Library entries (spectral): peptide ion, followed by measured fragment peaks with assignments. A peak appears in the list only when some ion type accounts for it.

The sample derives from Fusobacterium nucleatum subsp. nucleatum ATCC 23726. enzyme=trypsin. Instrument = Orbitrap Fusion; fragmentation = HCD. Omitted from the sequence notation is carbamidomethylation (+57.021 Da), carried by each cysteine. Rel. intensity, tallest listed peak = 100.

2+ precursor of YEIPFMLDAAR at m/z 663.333
<pre>
120.081 2 imm(F)
136.076 31 imm(Y)
158.092 2 y1-NH3
175.119 10 y1
211.144 1 internal-IP
217.136 32 internal-PF-CO
245.130 22 internal-PF
246.156 2 y2
265.119 65 a2
279.116 1 internal-FM
293.114 66 b2
300.170 3 y3-NH3
317.194 25 y3
360.159 2 internal-MLD
376.170 8 internal-PFM
415.195 2 y4-NH3
432.221 8 y4
460.737 6 y8++
489.254 3 internal-IPFM
508.278 2 y9-H2O++
545.305 12 y5
604.281 3 internal-PFMLD
676.346 26 y6
823.415 25 y7
902.454 1 y8-H2O
903.442 4 y8-NH3
920.467 100 y8
1033.551 8 y9
1162.593 1 y10
</pre>
P(correct): 99%

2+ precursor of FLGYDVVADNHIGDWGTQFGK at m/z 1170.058
<pre>
187.108 34 y2-NH3
204.134 43 y2
233.165 100 a2
261.160 61 b2
314.171 16 internal-DVV
318.182 58 b3
336.120 60 internal-GYD
351.203 69 y3
435.189 22 internal-GYDV
438.173 21 internal-ADNH
449.204 41 internal-LGYD
462.236 20 y4-NH3
596.273 37 b5
637.332 46 y6
823.410 69 y7
995.460 75 y9
1108.542 28 y10
1245.605 33 y11
1359.644 17 y12
1545.711 31 y14
1644.781 19 y15
</pre>
P(correct): 99%